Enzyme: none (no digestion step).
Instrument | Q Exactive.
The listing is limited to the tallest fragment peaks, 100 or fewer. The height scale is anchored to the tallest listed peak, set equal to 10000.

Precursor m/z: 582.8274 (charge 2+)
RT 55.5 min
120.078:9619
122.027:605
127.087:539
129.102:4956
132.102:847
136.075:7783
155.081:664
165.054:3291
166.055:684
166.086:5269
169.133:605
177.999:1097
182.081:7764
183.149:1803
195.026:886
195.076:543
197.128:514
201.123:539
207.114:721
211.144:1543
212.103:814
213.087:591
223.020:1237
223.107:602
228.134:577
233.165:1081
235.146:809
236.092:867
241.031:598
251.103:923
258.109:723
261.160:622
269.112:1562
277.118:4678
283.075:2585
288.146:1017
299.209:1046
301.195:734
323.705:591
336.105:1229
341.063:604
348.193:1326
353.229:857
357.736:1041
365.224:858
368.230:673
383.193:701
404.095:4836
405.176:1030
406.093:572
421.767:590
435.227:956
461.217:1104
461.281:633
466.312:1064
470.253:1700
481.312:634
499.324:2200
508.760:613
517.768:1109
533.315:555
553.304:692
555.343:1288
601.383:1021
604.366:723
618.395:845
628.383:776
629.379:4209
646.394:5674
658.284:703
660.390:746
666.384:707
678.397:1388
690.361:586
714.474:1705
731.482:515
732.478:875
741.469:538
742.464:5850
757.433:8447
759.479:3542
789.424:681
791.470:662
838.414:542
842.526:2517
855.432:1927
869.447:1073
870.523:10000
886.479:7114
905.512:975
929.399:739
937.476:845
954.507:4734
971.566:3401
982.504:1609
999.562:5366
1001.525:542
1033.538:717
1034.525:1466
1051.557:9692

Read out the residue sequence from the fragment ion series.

Since the precursor at m/z 582.8274 has charge 2+, its neutral mass is 1163.640 Da.

In the y series, reading runs from the C-terminus and begins at water plus a proton (19.018):
y1 166.086: +147.068 = F
y? 855.432: +689.346 = a gap, left open
y? 954.507: +99.075 = V
y? 1051.557: +97.050 = P
Subtract the last y ion from the whole peptide (MH+): 113.09 = L/I

b series, read from the N-terminus, beginning at a proton (1.007):
b2 211.144: +210.137 = a gap that may be L/I + P (this step gives no order)
b4 466.312: +255.168 = a gap that may be R + V (this step gives no order)
b5 629.379: +163.067 = Y
b6 742.464: +113.085 = L/I
b7 870.523: +128.059 = Q
b8 999.562: +129.039 = E
Last b ion to whole peptide (MH+, less water): 147.07 = F

b 466.312 plus y 855.432 differs from the neutral mass plus two protons by 156.09 = R

Match: LPVRYLQEF, calculated mass 1163.634 Da. The ladders do not distinguish L from I.

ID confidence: confident
Marked peaks:
ion	m/z
imm. Y	136.08
y_1	166.09
a_2	183.15
b_2	211.14
y_2-H2O	277.12
internal PVR	353.23
y_3-H2O	405.18
b_4	466.31
y_8-NH3++	517.77
a_5	601.38
b_5	629.38
b_6	742.46
internal PVRYLQ	757.43
y_6-NH3	838.41
a_7	842.53
y_6	855.43
b_7	870.52
y_7-NH3	937.48
y_7	954.51
a_8	971.57
b_8	999.56
y_8-H2O	1033.54
y_8-NH3	1034.53
y_8	1051.56